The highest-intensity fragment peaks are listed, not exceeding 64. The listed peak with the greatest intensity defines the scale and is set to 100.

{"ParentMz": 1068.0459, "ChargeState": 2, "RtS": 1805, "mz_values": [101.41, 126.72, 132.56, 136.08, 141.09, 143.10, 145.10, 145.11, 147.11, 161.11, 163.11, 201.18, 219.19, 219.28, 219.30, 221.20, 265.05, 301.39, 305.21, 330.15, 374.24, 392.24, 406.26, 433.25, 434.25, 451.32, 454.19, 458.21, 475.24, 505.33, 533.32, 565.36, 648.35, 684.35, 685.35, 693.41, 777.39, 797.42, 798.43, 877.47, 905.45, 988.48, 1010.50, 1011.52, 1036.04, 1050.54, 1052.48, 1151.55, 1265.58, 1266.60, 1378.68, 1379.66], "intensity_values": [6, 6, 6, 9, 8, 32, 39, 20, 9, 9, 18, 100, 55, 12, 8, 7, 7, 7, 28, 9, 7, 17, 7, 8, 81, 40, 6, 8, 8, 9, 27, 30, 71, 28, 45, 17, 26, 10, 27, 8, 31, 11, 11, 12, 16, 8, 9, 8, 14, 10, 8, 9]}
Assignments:
ion	m/z
immonium Y	136.08
whole tag	305.21
a1	406.26
b1	434.25
y1	451.32
a2	505.33
b2	533.32
y2	565.36
b3	648.35
y3	693.41
b4	777.39
b5	905.45
b6-CH4SO	988.48
precursor-CH4SO²⁺	1036.04
b6	1052.48
b7-CH4SO	1151.55
Shortlist:
- [iTRAQ8plex]-EVDEQM[Oxidation]YNIQNK[iTRAQ8plex], probability 0.99
Calculated monoisotopic mass: 2134.0826 Da; Precursor error: -2.5 ppm; Bond coverage: 9 of 11; Stretches of unproven order: Y7-I9

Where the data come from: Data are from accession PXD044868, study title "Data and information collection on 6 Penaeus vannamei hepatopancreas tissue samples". Species: Penaeus vannamei. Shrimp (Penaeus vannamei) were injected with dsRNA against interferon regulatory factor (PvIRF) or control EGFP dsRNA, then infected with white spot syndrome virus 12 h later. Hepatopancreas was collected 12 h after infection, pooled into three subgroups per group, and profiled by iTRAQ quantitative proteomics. Sample details: material: hepatopancreas; treatment: white spot syndrome virus infection; time: 12 h post infection. Enzyme used for proteolysis: trypsin. Source instrument: Q Exactive HF.